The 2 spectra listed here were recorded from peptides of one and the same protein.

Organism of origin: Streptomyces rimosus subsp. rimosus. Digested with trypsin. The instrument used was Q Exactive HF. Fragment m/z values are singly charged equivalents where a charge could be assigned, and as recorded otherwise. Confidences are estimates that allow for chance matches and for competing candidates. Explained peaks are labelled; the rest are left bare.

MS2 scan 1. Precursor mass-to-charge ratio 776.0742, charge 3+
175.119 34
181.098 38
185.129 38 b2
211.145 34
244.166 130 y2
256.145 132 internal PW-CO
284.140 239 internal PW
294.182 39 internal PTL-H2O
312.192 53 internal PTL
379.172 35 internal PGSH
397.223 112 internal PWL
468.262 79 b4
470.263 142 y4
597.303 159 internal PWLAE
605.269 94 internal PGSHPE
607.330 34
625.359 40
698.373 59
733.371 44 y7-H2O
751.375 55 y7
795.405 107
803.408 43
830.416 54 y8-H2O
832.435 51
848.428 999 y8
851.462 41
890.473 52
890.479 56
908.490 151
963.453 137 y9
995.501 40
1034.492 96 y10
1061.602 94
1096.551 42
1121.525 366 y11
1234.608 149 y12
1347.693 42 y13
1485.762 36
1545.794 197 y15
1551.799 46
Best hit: LAPWLAEPTLISADPGSHPEPK, probability 99%

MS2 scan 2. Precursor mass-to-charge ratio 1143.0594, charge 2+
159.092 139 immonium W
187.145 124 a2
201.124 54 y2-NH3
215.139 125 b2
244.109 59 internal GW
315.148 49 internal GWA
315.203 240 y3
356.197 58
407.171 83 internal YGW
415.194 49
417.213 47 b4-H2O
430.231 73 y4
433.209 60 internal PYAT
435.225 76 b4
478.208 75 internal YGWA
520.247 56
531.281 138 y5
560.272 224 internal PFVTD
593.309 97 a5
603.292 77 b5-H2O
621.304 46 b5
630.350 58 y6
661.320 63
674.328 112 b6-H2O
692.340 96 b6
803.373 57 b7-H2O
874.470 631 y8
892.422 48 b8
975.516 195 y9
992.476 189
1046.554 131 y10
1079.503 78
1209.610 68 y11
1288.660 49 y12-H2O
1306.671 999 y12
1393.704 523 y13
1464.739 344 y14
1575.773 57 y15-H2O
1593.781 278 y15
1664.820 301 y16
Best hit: TLYGWAEASPYATPFVTDPAK, probability 99%

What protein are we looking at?
Phosphoserine aminotransferase (serC2, A0ABY3Z034).

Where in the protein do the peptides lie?
LAPWLAEPTLISADPGSHPEPK (113-134), TLYGWAEASPYATPFVTDPAK (283-303).

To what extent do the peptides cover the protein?
43 of 372 residues, which is 12%.